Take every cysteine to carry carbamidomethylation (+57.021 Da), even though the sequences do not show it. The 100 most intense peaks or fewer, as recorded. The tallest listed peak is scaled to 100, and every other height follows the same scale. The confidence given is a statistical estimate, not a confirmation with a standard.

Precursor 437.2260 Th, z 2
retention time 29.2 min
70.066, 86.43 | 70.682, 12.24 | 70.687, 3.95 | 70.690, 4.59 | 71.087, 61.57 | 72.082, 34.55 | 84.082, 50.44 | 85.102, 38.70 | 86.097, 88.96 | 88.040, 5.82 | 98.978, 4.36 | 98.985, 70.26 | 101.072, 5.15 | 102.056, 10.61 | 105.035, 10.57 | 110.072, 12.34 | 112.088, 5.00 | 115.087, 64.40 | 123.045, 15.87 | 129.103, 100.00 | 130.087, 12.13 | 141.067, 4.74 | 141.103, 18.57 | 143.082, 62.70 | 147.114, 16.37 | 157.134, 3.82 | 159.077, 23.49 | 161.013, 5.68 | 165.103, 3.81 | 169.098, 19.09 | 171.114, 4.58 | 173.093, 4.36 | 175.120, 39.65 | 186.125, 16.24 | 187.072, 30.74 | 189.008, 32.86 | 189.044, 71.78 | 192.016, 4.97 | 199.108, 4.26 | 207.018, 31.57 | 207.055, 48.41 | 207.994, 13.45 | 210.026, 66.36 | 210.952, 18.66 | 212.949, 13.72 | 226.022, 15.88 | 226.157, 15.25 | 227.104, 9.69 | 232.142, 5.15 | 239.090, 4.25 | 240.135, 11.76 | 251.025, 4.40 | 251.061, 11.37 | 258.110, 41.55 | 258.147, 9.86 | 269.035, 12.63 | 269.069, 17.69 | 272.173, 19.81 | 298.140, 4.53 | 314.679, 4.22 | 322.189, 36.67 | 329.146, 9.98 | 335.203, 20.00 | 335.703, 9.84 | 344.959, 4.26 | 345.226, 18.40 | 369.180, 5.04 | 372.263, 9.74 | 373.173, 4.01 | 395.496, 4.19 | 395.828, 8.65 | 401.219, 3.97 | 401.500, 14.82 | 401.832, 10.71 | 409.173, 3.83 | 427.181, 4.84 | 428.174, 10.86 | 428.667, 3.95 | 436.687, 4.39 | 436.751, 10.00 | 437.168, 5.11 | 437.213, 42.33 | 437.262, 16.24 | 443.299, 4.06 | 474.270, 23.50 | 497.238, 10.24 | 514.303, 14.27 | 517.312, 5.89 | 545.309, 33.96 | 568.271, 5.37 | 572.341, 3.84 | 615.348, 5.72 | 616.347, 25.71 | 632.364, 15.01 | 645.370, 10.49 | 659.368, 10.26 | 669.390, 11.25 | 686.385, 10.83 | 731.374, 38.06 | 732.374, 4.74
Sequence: AADAAEIGR
Chance of being right: 99%
Formula: C35H60N12O14
Calculated mass: 872.4352 Da
Mass error: +2.6 ppm
Peaks accounted for: 86.097 [immonium L/I], 88.040 [immonium D], 102.056 [immonium E], 112.088 [immonium R-17], 115.087 [a2], 143.082 [b2], 175.120 [y1], 232.142 [y2], 258.110 [b3], 329.146 [b4], 345.226 [y3], 474.270 [y4], 545.309 [y5], 616.347 [y6], 731.374 [y7], 732.374 [y7 M+1]

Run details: The digest was prepared with trypsin. The peptides were measured on Q Exactive.